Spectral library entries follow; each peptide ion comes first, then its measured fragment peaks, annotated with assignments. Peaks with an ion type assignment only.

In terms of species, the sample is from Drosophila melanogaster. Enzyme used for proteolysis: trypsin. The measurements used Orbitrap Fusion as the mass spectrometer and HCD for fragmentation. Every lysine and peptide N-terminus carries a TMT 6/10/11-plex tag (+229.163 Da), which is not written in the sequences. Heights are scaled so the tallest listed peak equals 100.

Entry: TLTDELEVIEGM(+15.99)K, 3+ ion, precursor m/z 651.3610
    185.165;5.9 "internal VI-CO"
    187.071;1.1 "internal EG"
    197.128;1.4 "internal LT-H2O"
    201.123;2.4 "internal EV-CO"
    213.160;2.6 "internal VI"
    215.139;5.3 "internal LT"
    229.118;2.2 "internal EV"
    230.160;3.4 "y2-CH4SO(2+)"
    230.170;20.4 "intact tag"
    243.134;10.2 "internal EL"
    245.077;3.6 "internal DE"
    258.671;2.8 "y3-CH4SO(2+)"
    262.159;1.3 "y2(2+)"
    290.670;1.2 "y3(2+)"
    300.155;1.3 "internal IEG"
    331.218;5.5 "b1"
    346.185;1.4 "y4-H2O(2+)"
    376.275;35.0 "y1"
    416.307;1.3 "a2"
    444.302;9.4 "b2"
    459.312;9.2 "y2-CH4SO"
    516.334;52.7 "y3-CH4SO"
    523.311;7.0 "y2"
    527.339;1.5 "b3-H2O"
    545.349;10.2 "b3"
    580.332;36.4 "y3"
    642.366;1.5 "b4-H2O"
    645.377;45.9 "y4-CH4SO"
    660.376;37.6 "b4"
    691.364;3.9 "y4-H2O"
    709.375;28.3 "y4"
    758.461;22.8 "y5-CH4SO"
    761.424;8.2 "a5"
    771.409;1.7 "b5-H2O"
    789.419;100.0 "b5"
    822.459;11.1 "y5"
    857.530;5.3 "y6-CH4SO"
    874.508;4.6 "a6"
    884.493;1.9 "b6-H2O"
    902.503;43.0 "b6"
    921.529;2.4 "y6"
    986.574;1.7 "y7-CH4SO"
    1003.550;10.3 "a7"
    1013.536;2.6 "b7-H2O"
    1031.545;92.4 "b7"
    1102.618;3.2 "a8"
    1112.603;1.2 "b8-H2O"
    1130.614;18.0 "b8"
Confidence in the match: 99%

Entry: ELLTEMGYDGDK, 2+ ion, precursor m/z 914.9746
    136.076;1.5 "Y immonium"
    199.181;1.3 "internal LL-CO"
    227.176;1.3 "internal LL"
    230.170;100.0 "intact tag"
    231.098;2.0 "internal TE"
    331.218;31.3 "a1"
    359.213;95.2 "b1"
    359.248;1.9 "y1-NH3"
    376.276;94.8 "y1"
    444.303;22.9 "a2"
    467.160;1.3 "internal MGYD"
    472.298;83.5 "b2"
    474.277;1.7 "y2-NH3"
    491.304;6.9 "y2"
    530.315;1.1 "y3-H2O"
    548.325;86.6 "y3"
    557.387;13.3 "a3"
    585.382;57.8 "b3"
    645.344;1.2 "y4-H2O"
    646.325;1.7 "y4-NH3"
    658.435;4.5 "a4"
    663.353;19.1 "y4"
    668.420;8.6 "b4-H2O"
    686.430;29.7 "b4"
    787.479;11.1 "a5"
    797.463;10.6 "b5-H2O"
    815.474;46.8 "b5"
    826.417;9.6 "y5"
    865.428;1.3 "y6-H2O"
    883.439;27.6 "y6"
    905.972;6.0 "prec-H2O(2+)"
    918.520;3.2 "a6"
    946.514;15.3 "b6"
    996.467;1.0 "y7-H2O"
    1003.536;12.5 "b7"
    1014.479;21.5 "y7"
    1125.511;3.5 "y8-H2O"
    1138.605;3.6 "a8"
    1143.522;10.5 "y8"
    1166.600;4.3 "b8"
    1226.560;1.9 "y9-H2O"
    1244.570;16.1 "y9"
    1263.617;1.3 "b9-H2O"
    1281.627;13.4 "b9"
    1338.649;1.1 "b10"
    1339.648;1.5 "y10-H2O"
    1357.655;7.7 "y10"
    1435.664;1.0 "b11-H2O"
    1453.674;6.6 "b11"
    1470.740;4.7 "y11"
Confidence in the match: 99%

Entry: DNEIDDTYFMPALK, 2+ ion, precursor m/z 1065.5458
    120.081;4.9 "F immonium"
    136.076;7.6 "Y immonium"
    141.102;1.9 "internal PA-CO"
    169.097;5.6 "internal PA"
    230.170;58.1 "intact tag"
    244.092;1.9 "internal NE"
    265.118;1.6 "internal TY"
    282.181;2.7 "internal PAL"
    300.137;2.5 "internal MPA"
    311.139;1.4 "internal YF"
    314.098;1.8 "internal DDT-H2O"
    332.108;1.5 "internal DDT"
    345.197;26.2 "b1"
    362.134;2.0 "internal DTY-H2O"
    376.275;53.2 "y1"
    380.145;1.4 "internal DTY"
    412.186;2.0 "internal TYF"
    431.244;5.8 "a2"
    459.240;14.8 "b2"
    489.359;29.1 "y2"
    495.171;1.6 "internal DDTY"
    560.287;23.5 "a3"
    560.396;6.1 "y3"
    588.282;53.7 "b3"
    639.439;1.8 "y4-H2O"
    657.449;100.0 "y4"
    673.372;7.7 "a4"
    701.366;17.8 "b4"
    788.490;21.7 "y5"
    798.386;2.1 "b5-H2O"
    799.369;1.7 "b5-NH3"
    816.393;38.2 "b5"
    913.411;2.7 "b6-H2O"
    914.394;2.6 "b6-NH3"
    931.420;54.5 "b6"
    935.558;11.0 "y6"
    1004.472;3.7 "a7"
    1014.457;12.0 "b7-H2O"
    1032.468;25.8 "b7"
    1057.041;3.6 "prec-NH3(2+)"
    1057.536;5.1 "prec-NH3(2+) iso1"
    1098.621;5.0 "y7"
    1099.623;5.1 "y7 iso1"
    1167.537;9.1 "a8"
    1177.519;7.3 "b8-H2O"
    1195.530;27.0 "b8"
    1199.668;5.4 "y8"
    1314.603;7.0 "a9"
    1314.694;4.2 "y9"
    1315.606;7.9 "a9 iso1"
    1324.588;2.2 "b9-H2O"
    1325.587;3.0 "b9-H2O iso1"
    1342.599;23.0 "b9"
    1343.602;24.3 "b9 iso1"
    1429.721;2.0 "y10"
    1445.640;1.8 "a10"
    1446.645;2.2 "a10 iso1"
    1473.639;8.9 "b10"
    1474.643;13.0 "b10 iso1"
    1542.804;1.3 "y11"
Confidence in the match: 99%

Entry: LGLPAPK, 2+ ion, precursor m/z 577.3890
    169.097;1.7 "internal PA"
    230.170;60.2 "intact tag"
    315.259;18.4 "a1"
    343.254;24.7 "b1"
    372.281;2.5 "a2"
    376.275;14.9 "y1"
    400.275;49.7 "b2"
    473.328;100.0 "y2"
    485.365;37.8 "a3"
    513.360;65.5 "b3"
    544.366;9.5 "y3"
    568.384;1.7 "prec-H2O(2+)"
    610.413;4.3 "b4"
    623.408;1.4 "y4-H2O"
    641.418;93.2 "y4"
    653.455;7.4 "a5"
    681.450;20.5 "b5"
    754.502;5.5 "y5"
    811.524;22.4 "y6"
Confidence in the match: 99%

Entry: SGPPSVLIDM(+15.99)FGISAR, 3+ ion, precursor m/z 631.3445
    120.081;10.0 "F immonium"
    158.092;5.4 "y1-NH3"
    159.076;1.8 "internal SA"
    175.119;15.2 "y1"
    199.180;9.4 "internal LI-CO"
    201.123;3.3 "internal IS"
    227.175;2.7 "internal LI"
    229.118;3.4 "internal ID"
    229.129;1.8 "y2-NH3"
    230.170;21.3 "intact tag"
    246.156;6.3 "y2"
    263.069;8.6 "internal DM(+15.99)"
    289.207;2.3 "a1"
    316.161;6.5 "y3-NH3"
    317.202;9.7 "b1"
    333.188;17.8 "y3"
    342.202;5.2 "internal LID"
    374.223;38.2 "b2"
    376.153;3.5 "internal IDM(+15.99)"
    446.271;8.2 "y4"
    471.276;9.8 "b3"
    503.293;39.9 "y5"
    625.351;1.8 "internal PSVLID"
    627.366;20.0 "a5"
    633.333;2.3 "y6-NH3"
    637.350;70.5 "b5-H2O"
    650.362;31.1 "y6"
    655.361;80.6 "b5"
    726.434;34.3 "a6"
    733.399;34.4 "y7-CH4SO"
    736.419;12.0 "b6-H2O"
    754.429;100.0 "b6"
    797.397;9.6 "y7"
    839.518;6.0 "a7"
    848.426;60.7 "y8-CH4SO"
    867.513;43.5 "b7"
    912.424;21.9 "y8"
    961.510;33.7 "y9-CH4SO"
    980.598;3.6 "b8"
    1025.508;9.3 "y9"
    1026.511;9.3 "y9 iso1"
    1074.592;10.2 "y10-CH4SO"
    1075.596;13.0 "y10-CH4SO iso1"
    1095.622;4.0 "b9"
    1138.589;2.9 "y10"
    1139.595;3.0 "y10 iso1"
Confidence in the match: 99%